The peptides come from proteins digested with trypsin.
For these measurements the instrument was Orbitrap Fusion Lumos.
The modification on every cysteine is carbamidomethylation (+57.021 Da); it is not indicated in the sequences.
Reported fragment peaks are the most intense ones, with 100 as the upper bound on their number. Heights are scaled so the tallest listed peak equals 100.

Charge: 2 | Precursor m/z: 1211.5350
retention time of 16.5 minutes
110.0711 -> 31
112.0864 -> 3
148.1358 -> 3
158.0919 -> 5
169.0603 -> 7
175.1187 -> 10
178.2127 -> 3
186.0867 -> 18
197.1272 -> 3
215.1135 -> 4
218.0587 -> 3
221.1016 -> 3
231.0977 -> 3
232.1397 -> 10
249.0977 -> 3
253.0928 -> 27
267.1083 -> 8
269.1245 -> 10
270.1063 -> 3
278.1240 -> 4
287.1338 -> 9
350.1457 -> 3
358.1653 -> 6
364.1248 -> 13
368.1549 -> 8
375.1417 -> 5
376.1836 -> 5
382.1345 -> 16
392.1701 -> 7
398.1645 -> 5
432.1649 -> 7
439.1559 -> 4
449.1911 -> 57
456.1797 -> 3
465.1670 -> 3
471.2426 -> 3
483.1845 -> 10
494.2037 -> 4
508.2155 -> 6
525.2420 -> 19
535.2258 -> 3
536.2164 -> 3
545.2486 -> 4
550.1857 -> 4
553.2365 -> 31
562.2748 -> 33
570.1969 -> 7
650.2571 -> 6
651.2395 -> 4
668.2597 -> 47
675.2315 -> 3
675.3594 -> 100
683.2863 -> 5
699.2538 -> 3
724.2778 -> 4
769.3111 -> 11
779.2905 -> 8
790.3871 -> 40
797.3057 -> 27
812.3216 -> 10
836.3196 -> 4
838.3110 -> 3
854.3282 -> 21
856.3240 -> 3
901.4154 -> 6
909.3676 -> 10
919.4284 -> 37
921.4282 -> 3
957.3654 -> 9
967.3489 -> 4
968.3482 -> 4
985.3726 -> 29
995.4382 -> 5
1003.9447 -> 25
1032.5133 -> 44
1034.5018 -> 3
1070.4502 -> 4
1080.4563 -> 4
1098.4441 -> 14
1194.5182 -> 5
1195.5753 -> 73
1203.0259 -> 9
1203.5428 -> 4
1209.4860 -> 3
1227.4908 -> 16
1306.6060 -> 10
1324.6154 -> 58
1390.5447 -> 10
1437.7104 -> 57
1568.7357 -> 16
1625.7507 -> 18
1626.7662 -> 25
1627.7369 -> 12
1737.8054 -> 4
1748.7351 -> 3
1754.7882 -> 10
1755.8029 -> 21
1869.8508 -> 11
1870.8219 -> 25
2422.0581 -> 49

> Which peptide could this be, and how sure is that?
  GQTEHDEGMLEYLEDIIGCGR | confident, 99%

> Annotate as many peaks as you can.
- immonium H, 110.0711
- immonium R-NH3, 112.0864
- a2, 158.0919
- b2-NH3, 169.0603
- y1, 175.1187
- b2, 186.0867
- y2-NH3, 215.1135
- int(GC), 218.0587
- int(TE), 231.0977
- y2, 232.1397
- int(EH-H2O), 249.0977
- int(HD), 253.0928
- int(EH), 267.1083
- b3-H2O, 269.1245
- b3-NH3, 270.1063
- b3, 287.1338
- int(TEH-H2O), 350.1457
- int(EHD-H2O), 364.1248
- int(TEH), 368.1549
- y3-NH3, 375.1417
- int(EHD), 382.1345
- y3, 392.1701
- b4-H2O, 398.1645
- y4-NH3, 432.1649
- int(HDEG), 439.1559
- y4, 449.1911
- int(LEDI), 471.2426
- int(TEHD), 483.1845
- a5, 525.2420
- b5-H2O, 535.2258
- b5-NH3, 536.2164
- y5-NH3, 545.2486
- b5, 553.2365
- y5, 562.2748
- b6-H2O, 650.2571
- b6-NH3, 651.2395
- b6, 668.2597
- y6, 675.3594
- a7, 769.3111
- b7-H2O, 779.2905
- y7, 790.3871
- b7, 797.3057
- b8-H2O, 836.3196
- b8, 854.3282
- y8-H2O, 901.4154
- y8, 919.4284
- a9, 957.3654
- b9-H2O, 967.3489
- b9-NH3, 968.3482
- b9, 985.3726
- y17-NH3 2+, 995.4382
- y17 2+, 1003.9447
- y9, 1032.5133
- a10, 1070.4502
- b10, 1098.4441
- y10, 1195.5753
- p-NH3 2+, 1203.0259
- b11-H2O, 1209.4860
- b11, 1227.4908
- y11-H2O, 1306.6060
- y11, 1324.6154
- b12, 1390.5447
- y12, 1437.7104
- y13, 1568.7357
- y14, 1625.7507
- y14 13C, 1626.7662
- y15, 1754.7882
- y15 13C, 1755.8029
- y16, 1869.8508
- p, 2422.0581

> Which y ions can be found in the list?
y1, y2, y3, y4, y5, y6, y7, y8, y9, y10, y11, y12, y13, y14, y15, y16 and y17.

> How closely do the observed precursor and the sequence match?
-0.9 ppm, based on a calculated m/z of 1211.5361.

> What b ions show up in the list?
b2, b3, b5, b6, b7, b8, b9, b10, b11 and b12.